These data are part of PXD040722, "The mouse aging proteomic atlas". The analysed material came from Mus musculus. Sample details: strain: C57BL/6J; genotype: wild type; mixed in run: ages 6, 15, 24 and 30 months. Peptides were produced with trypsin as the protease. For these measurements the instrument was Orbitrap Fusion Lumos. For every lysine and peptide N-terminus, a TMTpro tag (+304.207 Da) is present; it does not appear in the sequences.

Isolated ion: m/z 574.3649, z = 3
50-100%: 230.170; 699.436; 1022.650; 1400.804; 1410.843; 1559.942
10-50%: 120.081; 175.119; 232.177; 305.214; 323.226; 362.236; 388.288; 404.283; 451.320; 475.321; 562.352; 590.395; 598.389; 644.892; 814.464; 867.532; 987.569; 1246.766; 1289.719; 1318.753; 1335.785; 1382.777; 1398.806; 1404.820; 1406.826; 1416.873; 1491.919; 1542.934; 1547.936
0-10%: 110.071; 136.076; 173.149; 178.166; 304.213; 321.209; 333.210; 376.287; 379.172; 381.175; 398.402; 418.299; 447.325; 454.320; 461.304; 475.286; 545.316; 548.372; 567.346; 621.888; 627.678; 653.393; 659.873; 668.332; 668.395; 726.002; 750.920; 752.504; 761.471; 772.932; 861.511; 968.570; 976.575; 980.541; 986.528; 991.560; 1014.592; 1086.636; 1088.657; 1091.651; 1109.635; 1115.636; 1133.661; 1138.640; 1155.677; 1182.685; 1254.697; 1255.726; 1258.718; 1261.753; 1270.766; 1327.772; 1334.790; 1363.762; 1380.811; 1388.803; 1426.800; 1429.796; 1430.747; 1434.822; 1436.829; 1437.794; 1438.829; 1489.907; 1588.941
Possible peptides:
1. GIKDTFK - 99%
Modified residues: only the fixed ones
Elemental formula: C61[13C]21H136N12[15N]6O20
Theoretical neutral mass: 1720.0705 Da
Precursor error: +1.4 ppm
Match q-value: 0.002
Protein's organism: Mus musculus
Residues the ladder does not order: none
Fragment annotation: immonium F at 120.081; whole tag at 305.214; b1 at 362.236; a2 at 447.325; y1 at 451.320; b3(2+) at 454.320; b2 at 475.321; b5(2+) at 562.352; y2 at 598.389; y3 at 699.436; y4 at 814.464; b4 at 1022.650; y5 at 1246.766; b6 at 1270.766